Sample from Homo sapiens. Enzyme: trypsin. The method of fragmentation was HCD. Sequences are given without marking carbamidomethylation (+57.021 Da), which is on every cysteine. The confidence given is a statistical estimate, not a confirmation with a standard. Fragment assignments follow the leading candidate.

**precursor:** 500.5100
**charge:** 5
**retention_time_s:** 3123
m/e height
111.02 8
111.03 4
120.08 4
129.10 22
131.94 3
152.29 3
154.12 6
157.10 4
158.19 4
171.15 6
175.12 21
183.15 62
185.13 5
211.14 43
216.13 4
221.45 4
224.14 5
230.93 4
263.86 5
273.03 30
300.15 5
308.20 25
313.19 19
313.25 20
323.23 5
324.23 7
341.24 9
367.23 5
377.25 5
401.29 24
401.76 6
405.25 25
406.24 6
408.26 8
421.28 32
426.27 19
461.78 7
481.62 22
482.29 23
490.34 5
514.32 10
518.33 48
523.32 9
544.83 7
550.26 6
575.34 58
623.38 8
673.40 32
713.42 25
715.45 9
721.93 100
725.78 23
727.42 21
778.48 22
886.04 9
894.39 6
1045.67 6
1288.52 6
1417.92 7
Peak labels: 175.12 = y1, 401.29 = y3, 405.25 = y6^2, 461.78 = y7^2, 308.20 = y7^3, 575.34 = y9^2, 673.40 = y11^2, 721.93 = y12^2, 481.62 = y12^3, 778.48 = y13^2, 886.04 = y15^2, 623.38 = y16^3, 725.78 = y19^3, 211.14 = b2, 324.23 = b3, 421.28 = b4, 518.33 = b5, 713.42 = y12-NH3^2, 183.15 = a2, 490.34 = a5, 216.13 = int(SK), 313.19 = int(PSK), 426.27 = int(LPSK), 523.32 = int(PLPSK)
Candidate sequences:
- IPIPPLPSKLPPVNLIHRDILR | secure, 99%
Formula: C118H200N32O27; Theoretical neutral mass: 2497.5261 Da; Precursor error: -5.0 ppm; Cleavages seen: 14 of 21; Stretches of unproven order: I1-P2, S8-K9, P12-V13, N14-L15, H17-D19